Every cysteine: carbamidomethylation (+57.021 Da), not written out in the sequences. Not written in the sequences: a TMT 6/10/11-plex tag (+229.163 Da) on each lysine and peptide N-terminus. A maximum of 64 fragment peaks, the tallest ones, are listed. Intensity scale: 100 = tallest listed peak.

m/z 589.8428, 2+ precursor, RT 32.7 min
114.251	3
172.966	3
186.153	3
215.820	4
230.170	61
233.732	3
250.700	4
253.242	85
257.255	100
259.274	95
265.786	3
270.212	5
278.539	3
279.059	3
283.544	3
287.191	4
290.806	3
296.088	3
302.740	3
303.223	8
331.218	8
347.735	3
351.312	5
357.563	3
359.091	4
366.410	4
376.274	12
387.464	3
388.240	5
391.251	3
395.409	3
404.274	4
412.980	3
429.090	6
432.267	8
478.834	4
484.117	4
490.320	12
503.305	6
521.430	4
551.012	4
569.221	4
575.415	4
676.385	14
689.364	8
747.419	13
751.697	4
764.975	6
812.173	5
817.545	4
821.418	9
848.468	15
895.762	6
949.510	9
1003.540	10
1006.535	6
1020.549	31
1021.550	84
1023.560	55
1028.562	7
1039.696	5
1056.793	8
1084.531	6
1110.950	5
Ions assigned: 376.27 is y(1), 490.32 is y(2), 676.39 is y(4), 747.42 is y(5), 848.47 is y(6), 331.22 is b(1), 432.27 is b(2), 503.31 is b(3), 689.36 is b(5), 303.22 is a(1), 404.27 is a(2), 230.17 is intact tag
Top hit: TTAGENK
Confidence in the match: 90%
Alternative assignments: nothing close
Modifications: only the fixed ones; Molecular formula: C44[13C]8H89N11[15N]2O17; Precursor mass error: +0.2 ppm; Explained intensity: 20%; Bonds covered: 5 of 6; Residues the ladder does not order: G4-E5

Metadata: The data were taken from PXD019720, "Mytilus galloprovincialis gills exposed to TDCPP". Species sampled: Mytilus galloprovincialis. Sample details: run type: fraction series; material: gills; mixed conditions: control, solvent control (acetone) and TDCPP 10 µg/L at 7 and 28 days; extract: high pH reversed-phase peptide fraction; fraction: fraction 3. Enzymatic digestion was performed using trypsin. Mass spectrometer: LTQ Orbitrap Elite.